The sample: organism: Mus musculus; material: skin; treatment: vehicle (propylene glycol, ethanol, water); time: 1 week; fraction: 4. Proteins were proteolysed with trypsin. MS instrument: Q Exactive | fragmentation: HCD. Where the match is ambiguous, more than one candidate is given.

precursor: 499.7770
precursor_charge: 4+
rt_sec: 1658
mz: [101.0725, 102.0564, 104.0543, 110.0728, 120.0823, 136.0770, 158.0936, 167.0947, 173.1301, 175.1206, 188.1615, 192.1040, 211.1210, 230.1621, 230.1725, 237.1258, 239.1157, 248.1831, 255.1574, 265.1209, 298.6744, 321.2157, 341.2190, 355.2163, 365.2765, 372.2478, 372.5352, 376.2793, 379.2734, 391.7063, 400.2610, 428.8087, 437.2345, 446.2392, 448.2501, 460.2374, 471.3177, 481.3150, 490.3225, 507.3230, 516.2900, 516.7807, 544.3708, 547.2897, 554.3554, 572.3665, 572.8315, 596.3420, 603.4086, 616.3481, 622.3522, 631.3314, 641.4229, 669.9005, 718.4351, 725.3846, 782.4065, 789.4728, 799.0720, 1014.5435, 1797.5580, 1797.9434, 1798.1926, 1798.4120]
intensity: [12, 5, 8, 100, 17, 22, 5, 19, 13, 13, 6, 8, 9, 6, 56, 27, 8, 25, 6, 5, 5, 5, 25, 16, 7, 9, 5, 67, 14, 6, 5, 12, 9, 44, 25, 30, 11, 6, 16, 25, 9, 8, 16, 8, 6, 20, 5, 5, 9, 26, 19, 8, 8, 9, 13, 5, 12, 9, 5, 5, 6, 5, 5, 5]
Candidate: (+229.16)-AAHSEGHITAGLDMK(+229.16)
Confidence: secure
Calculated mass: 1995.0613 Da
Precursor error: +8.8 ppm
Intensity explained: 41%
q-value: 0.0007
Protein match: T-complex protein 1 subunit beta (Cct2, P80314)
Residues: 467-481
Observed mass: 1995.079 Da
Stretches of unproven order: A1-A2, T9-G11
Peak assignments:
376.28  y1
507.32  y2
622.35  y3
372.25  b2
255.16  b3(2+)
596.34  b4
298.67  b4(2+)
725.38  b5
782.41  b6
391.71  b6(2+)
460.24  b7(2+)
516.78  b8(2+)
631.33  b11(2+)
1014.54  b8-18
481.32  a3
102.06  E immonium
104.05  M immonium
110.07  H immonium
230.17  intact tag
Likely also present: (+229.16)-LQTHADLNK(+229.16), 3+, precursor 499.97. Ions: b2 471.32, y2 490.32, b3 572.37, y3 603.41, y4 718.44, y5 789.47